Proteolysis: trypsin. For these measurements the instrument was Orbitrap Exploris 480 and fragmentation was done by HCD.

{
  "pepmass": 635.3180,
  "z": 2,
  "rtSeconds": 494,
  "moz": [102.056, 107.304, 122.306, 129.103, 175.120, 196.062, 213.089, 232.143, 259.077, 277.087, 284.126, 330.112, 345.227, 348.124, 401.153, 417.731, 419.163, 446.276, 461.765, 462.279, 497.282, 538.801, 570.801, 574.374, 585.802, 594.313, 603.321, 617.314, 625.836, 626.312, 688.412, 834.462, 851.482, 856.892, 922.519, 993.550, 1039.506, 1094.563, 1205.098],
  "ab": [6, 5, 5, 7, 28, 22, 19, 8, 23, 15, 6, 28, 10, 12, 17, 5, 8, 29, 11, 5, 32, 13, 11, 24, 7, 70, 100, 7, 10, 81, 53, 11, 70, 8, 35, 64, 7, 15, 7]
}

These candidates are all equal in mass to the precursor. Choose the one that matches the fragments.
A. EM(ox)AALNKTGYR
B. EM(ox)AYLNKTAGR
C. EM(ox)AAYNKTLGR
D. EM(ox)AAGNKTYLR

C fits best. The matched b and y ions number 10 for A, 9 for B, 15 for C and 10 for D.

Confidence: 99%
Identified fragments: a1 102.056 | y1 175.120 | b2-CH4SO 213.089 | y2 232.143 | b2-H2O 259.077 | b2 277.087 | b3-CH4SO 284.126 | b3-H2O 330.112 | y3 345.227 | b3 348.124 | b4-H2O 401.153 | y7-NH3++ 417.731 | b4 419.163 | y4 446.276 | y8++ 461.765 | y9++ 497.282 | y10-CH4SO++ 538.801 | y10++ 570.801 | y5 574.374 | precursor-CH4SO++ 603.321 | precursor-H2O++ 626.312 | y6 688.412 | y7-NH3 834.462 | y7 851.482 | y8 922.519 | y9 993.550